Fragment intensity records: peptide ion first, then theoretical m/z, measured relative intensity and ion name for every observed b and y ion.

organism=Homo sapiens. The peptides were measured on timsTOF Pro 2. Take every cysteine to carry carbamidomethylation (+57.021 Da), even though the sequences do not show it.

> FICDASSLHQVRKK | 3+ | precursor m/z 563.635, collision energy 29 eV
261.160,20% = b2
275.208,22% = y2
398.251,17% = y6²⁺
421.190,11% = b3
431.309,15% = y3
498.309,19% = y8²⁺
530.377,6% = y4
536.217,15% = b4
541.825,15% = y9²⁺
577.344,24% = y10²⁺
607.254,13% = b5
634.857,22% = y11²⁺
658.436,10% = y5
714.872,100% = y12²⁺
771.414,53% = y13²⁺
771.896,14% = b13²⁺
795.495,10% = y6
908.579,17% = y7
995.611,11% = y8
1082.643,16% = y9
1153.680,1% = y10

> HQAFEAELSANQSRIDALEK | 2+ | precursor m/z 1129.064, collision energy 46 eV
337.162,91% = b3
575.304,100% = y5
926.437,34% = b8
931.521,50% = y8
1173.622,42% = y10

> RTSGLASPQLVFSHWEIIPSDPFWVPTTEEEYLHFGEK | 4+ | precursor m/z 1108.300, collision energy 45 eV
576.272,53% = y9²⁺
617.304,96% = y5
790.367,100% = y13²⁺
834.436,42% = b15²⁺
839.902,81% = y14²⁺
898.958,79% = b16²⁺
955.500,35% = b17²⁺
1012.042,61% = b18²⁺
1151.537,24% = y9
1161.598,96% = b21²⁺
1283.658,96% = b23²⁺
1426.232,28% = b25²⁺

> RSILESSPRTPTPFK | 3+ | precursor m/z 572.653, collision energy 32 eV
294.181,96% = y2
357.224,83% = b3
391.234,70% = y3
470.309,44% = b4
559.304,57% = y10²⁺
564.312,57% = b10²⁺
599.351,62% = b5
663.362,73% = b12²⁺
680.367,38% = y12²⁺
686.383,82% = b6
690.382,43% = y6
711.889,25% = b13²⁺
773.415,91% = b7
780.425,43% = y14²⁺
785.423,100% = b14²⁺
943.536,41% = y8